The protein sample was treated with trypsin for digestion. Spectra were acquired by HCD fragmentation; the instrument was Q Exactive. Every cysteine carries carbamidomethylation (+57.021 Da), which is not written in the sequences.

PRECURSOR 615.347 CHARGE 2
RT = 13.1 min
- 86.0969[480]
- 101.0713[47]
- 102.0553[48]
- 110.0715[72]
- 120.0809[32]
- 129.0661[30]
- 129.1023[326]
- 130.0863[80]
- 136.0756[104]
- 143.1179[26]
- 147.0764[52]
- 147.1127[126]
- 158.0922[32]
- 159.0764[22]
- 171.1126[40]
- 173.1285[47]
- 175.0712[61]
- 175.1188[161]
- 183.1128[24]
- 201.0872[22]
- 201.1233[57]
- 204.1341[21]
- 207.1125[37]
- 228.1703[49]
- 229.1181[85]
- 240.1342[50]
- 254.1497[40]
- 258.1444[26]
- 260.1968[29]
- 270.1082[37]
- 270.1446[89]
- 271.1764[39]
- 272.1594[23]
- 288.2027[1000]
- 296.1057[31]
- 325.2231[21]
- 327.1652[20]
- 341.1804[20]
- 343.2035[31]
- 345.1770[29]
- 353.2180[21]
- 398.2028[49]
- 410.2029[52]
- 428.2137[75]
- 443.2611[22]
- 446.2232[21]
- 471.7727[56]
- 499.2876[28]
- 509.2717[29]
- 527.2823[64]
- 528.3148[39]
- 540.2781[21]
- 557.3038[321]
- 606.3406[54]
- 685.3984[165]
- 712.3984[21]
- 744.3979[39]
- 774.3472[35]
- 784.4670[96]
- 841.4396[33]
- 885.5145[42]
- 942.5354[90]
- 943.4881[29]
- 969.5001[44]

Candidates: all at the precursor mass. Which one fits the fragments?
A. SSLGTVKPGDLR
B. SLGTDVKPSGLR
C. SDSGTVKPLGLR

Pick A, SSLGTVKPGDLR. A count of matched b and y ions gives 14 for A, 4 for B and 2 for C.

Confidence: 0.99
Interpreted peaks:
86.0969  immonium L/I
143.1179  internal-LG-CO
147.0764  a2
158.0922  y1-NH3
159.0764  internal-GT
171.1126  internal-LG
173.1285  internal-SL-CO
175.0712  b2
175.1188  y1
183.1128  internal-SL-H2O
201.1233  internal-SL
228.1703  internal-VK
229.1181  internal-DL
240.1342  internal-SLG-H2O
254.1497  internal-LGT-H2O
258.1444  internal-SLG
270.1082  internal-PGD
270.1446  b3-H2O
271.1764  y2-NH3
272.1594  internal-LGT
288.2027  y2
325.2231  internal-VKP
327.1652  b4-H2O
343.2035  y6^2
345.1770  b4
398.2028  internal-KPGD
428.2137  b5-H2O
443.2611  y8^2
446.2232  b5
471.7727  y9^2
527.2823  b6-H2O
528.3148  y10^2
540.2781  y5-NH3
557.3038  y5
606.3406  p-H2O^2
685.3984  y6
784.4670  y7
885.5145  y8
942.5354  y9